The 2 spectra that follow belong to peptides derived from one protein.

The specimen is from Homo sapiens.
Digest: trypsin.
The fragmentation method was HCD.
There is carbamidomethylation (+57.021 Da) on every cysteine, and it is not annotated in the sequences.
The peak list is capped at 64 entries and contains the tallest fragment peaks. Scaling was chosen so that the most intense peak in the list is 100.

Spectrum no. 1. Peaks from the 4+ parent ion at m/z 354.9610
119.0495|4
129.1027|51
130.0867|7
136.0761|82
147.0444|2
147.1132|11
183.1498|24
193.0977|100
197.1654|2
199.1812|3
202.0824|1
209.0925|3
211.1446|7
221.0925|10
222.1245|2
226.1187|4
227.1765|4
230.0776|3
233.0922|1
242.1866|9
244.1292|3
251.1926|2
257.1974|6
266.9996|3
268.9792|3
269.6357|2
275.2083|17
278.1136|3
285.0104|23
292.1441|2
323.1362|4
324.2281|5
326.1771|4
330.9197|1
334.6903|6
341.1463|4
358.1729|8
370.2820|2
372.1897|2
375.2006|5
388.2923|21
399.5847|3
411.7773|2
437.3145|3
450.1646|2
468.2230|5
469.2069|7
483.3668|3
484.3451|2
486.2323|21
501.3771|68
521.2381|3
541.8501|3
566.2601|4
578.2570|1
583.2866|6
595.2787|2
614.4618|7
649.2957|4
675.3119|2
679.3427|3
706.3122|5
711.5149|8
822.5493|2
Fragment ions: 147.1132 y1 | 275.2083 y2 | 388.2923 y3 | 501.3771 y4 | 251.1926 y4++ | 614.4618 y5 | 711.5149 y6 | 541.8501 y9++ | 399.5847 y10+++ | 221.0925 b2 | 450.1646 b4 | 578.2570 b5 | 706.3122 b6 | 129.1027 y1-H2O | 130.0867 y1-NH3 | 257.1974 y2-H2O | 370.2820 y3-H2O | 483.3668 y4-H2O | 822.5493 y7-NH3 | 411.7773 y7-NH3++ | 193.0977 a2 | 183.1498 internal PI-CO | 199.1812 internal IL-CO | 202.0824 internal ND-CO | 211.1446 internal PI | 226.1187 internal QP | 227.1765 internal IL | 230.0776 internal ND | 242.1866 internal LK | 244.1292 internal DK | 278.1136 internal YN | 324.2281 internal PIL | 358.1729 internal NDK | 372.1897 internal DKQ | 437.3145 internal PILL | 486.2323 internal NDKQ | 521.2381 internal YNDK | 136.0761 immonium Y
Candidate peptides:
1. GYNDKQPILLKK - 99%

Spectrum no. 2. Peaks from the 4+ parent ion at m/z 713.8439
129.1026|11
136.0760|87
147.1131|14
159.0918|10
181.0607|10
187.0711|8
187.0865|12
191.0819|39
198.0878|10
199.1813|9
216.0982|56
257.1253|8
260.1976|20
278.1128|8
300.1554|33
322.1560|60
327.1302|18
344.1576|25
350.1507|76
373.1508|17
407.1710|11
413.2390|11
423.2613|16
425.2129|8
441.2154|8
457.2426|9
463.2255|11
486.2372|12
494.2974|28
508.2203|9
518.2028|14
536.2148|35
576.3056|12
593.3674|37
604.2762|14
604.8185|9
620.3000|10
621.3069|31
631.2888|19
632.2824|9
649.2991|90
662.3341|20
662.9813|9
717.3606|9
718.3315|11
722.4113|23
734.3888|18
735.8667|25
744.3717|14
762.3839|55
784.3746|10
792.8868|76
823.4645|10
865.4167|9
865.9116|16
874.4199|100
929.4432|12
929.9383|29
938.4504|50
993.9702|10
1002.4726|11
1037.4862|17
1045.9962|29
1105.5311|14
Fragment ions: 147.1131 y1 | 260.1976 y2 | 423.2613 y3 | 494.2974 y4 | 593.3674 y5 | 722.4113 y6 | 823.4645 y7 | 604.8185 y10++ | 662.3341 y11++ | 735.8667 y12++ | 792.8868 y13++ | 874.4199 y14++ | 938.4504 y15++ | 1002.4726 y16++ | 1045.9962 y17++ | 350.1507 b2 | 407.1710 b3 | 536.2148 b4 | 649.2991 b5 | 762.3839 b6 | 1105.5311 b9 | 129.1026 y1-H2O | 784.3746 y13-NH3++ | 865.4167 y14-H2O++ | 865.9116 y14-NH3++ | 929.4432 y15-H2O++ | 929.9383 y15-NH3++ | 993.9702 y16-NH3++ | 1037.4862 y17-NH3++ | 518.2028 b4-H2O | 631.2888 b5-H2O | 744.3717 b6-H2O | 322.1560 a2 | 508.2203 a4 | 621.3069 a5 | 734.3888 a6 | 187.0711 internal GE | 198.0878 internal SQ-H2O | 216.0982 internal SQ | 257.1253 internal QQ | 278.1128 internal YN | 300.1554 internal GEI | 344.1576 internal SQQ | 373.1508 internal WGE | 413.2390 internal GEII | 457.2426 internal ISQQ | 486.2372 internal WGEI | 136.0760 immonium Y | 159.0918 immonium W
Candidate peptides:
1. YWGEIISQQYNFDRDNTEVAYLK - 99%

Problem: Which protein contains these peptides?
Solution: Insulin-degrading enzyme (IDE, P14735).

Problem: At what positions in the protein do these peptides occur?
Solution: GYNDKQPILLKK (633-644), YWGEIISQQYNFDRDNTEVAYLK (907-929).

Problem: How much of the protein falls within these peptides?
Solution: Coverage 3% (35/1019 residues).